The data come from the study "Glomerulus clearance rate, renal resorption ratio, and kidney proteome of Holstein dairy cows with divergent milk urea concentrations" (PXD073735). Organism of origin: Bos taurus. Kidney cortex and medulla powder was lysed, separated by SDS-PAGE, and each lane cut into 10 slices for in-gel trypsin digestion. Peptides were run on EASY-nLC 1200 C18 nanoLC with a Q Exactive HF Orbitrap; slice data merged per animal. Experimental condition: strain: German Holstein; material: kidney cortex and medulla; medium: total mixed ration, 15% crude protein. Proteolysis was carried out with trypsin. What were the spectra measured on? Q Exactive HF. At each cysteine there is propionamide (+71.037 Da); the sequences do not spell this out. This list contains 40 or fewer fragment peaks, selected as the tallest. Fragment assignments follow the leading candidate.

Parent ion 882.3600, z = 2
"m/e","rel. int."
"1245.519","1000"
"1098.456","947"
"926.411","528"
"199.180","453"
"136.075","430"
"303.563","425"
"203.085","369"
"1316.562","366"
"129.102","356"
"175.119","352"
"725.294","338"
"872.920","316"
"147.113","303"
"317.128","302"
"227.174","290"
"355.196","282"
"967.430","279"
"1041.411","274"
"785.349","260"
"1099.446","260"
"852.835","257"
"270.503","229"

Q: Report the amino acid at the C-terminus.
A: R (arginine).

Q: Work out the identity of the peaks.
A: 175.119 y1 +R; 926.411 y7; 1098.456 y9 +GD; 1245.519 y10 +F; 1316.562 y11 +A; 203.085 b2 +MA; 317.128 internal AMN

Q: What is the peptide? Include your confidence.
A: MAMNAFGDMTNEEFR 0.99

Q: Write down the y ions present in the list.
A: y1, y7, y9, y10 and y11.